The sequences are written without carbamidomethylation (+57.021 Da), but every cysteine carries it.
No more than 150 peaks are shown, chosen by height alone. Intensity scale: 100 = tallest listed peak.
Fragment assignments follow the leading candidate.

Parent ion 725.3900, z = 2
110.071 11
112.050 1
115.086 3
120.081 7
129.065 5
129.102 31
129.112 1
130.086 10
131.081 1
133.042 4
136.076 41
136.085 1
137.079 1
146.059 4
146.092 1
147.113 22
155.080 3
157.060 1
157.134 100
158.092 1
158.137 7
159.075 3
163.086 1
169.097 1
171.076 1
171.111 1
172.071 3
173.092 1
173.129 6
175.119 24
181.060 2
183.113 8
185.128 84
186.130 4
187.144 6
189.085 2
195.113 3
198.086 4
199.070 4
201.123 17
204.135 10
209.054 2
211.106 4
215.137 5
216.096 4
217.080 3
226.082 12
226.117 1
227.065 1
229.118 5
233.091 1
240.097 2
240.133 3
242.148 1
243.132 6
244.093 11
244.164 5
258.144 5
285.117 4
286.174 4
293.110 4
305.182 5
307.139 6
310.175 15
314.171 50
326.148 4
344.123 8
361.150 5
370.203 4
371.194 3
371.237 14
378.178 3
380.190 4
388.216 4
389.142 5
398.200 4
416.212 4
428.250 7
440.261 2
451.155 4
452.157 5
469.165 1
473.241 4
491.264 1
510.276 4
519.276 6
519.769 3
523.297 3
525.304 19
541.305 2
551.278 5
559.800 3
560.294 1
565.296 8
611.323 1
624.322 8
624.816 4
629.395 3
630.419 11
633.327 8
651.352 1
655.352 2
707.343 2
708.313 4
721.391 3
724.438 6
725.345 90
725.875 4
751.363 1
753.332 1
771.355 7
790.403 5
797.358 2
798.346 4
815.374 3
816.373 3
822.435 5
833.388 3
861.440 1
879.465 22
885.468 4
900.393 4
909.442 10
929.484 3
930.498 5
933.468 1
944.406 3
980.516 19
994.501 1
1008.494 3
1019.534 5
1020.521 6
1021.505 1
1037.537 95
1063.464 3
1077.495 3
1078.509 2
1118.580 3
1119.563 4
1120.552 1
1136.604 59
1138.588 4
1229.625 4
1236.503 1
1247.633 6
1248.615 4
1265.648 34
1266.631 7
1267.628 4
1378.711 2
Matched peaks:
147.113	y1
204.135	y2
305.182	y3
565.296	y5
721.391	y6
879.465	y8
980.516	y9
1037.537	y10
519.276	y10 2+
1136.604	y11
1265.648	y12
633.327	y12 2+
185.128	b2
314.171	b3
129.102	y1-H2O
130.086	y1-NH3
1019.534	y10-H2O
559.800	y11-H2O 2+
560.294	y11-NH3 2+
1247.633	y12-H2O
1248.615	y12-NH3
624.322	y12-H2O 2+
1229.625	b12-NH3
157.134	a2
286.174	a3
131.081	int. GT-CO
159.075	int. GT
198.086	int. GTG-H2O
201.123	int. EV-CO
211.106	int. EV-H2O
215.137	int. IE-CO
216.096	int. GTG
229.118	int. EV
240.133	int. VGT-H2O
243.132	int. IE
258.144	int. VGT
129.112	Imm-R
136.076	Imm-Y
137.079	Imm-Y iso1
158.137	a2 iso1
186.130	b2 iso1
Best match: AIEVGTGTRPYTGK
Certainty: 0.99
Competing matches: -
Chemical formula: C63H104N18O21 | Calculated monoisotopic mass: 1448.7623 Da | Precursor mass error: +2.1 ppm | Backbone bonds with an ion: 10 of 13 | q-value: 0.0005 | Precursor neutral mass: 1448.765 Da

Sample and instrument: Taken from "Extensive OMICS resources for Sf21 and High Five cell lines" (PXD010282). The study covers Spodoptera frugiperda and Trichoplusia ni. The sample: strain: Sf21; material: cells; extract: tryptic peptides, high pH reversed-phase prefractionated; method: MaxQuant Andromeda peak list, HCD FTMS. The proteins had been digested by trypsin. Note that fragments of known charge are reported as if singly charged.